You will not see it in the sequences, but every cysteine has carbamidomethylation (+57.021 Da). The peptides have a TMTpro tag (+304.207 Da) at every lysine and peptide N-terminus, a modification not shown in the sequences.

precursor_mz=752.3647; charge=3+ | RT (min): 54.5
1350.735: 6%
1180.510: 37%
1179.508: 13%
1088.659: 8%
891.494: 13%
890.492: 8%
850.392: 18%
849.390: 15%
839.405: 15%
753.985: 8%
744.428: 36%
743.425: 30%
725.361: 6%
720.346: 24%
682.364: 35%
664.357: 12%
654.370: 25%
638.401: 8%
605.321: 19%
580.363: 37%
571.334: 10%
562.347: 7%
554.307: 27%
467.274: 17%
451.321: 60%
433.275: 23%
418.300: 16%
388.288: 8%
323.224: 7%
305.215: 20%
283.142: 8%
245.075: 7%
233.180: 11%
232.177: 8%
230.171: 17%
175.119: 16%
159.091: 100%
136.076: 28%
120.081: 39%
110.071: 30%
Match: QGDDEQSDWFYEK
Match probability: 0.99
Other candidates: none
Modifications: only the fixed ones
Monoisotopic mass: 2254.0675 Da
Mass error: +2.1 ppm
Explained intensity: 52%
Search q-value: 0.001
Source protein: G patch domain-containing protein 2 (GPATCH2, Q9NW75)
Species: Homo sapiens
Neutral mass: 2254.072 Da
Order taken from the database: G2-D3, Q6-D8
Peak assignments: 451.32 y1 | 580.36 y2 | 743.43 y3 | 890.49 y4 | 433.28 b1 | 605.32 b3 | 720.35 b4 | 849.39 b5 | 1179.51 b8 | 562.35 y2-H2O | 245.08 int. DE | 120.08 imm. F | 136.08 imm. Y | 159.09 imm. W | 305.22 cleaved tag

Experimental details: Organism(s): Homo sapiens. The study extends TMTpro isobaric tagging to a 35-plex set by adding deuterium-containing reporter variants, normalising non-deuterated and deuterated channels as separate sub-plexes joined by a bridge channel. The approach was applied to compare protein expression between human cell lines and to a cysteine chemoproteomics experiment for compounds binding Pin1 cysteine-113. Conditions of this sample: material: cells. Proteins were digested with trypsin. The method of fragmentation was HCD.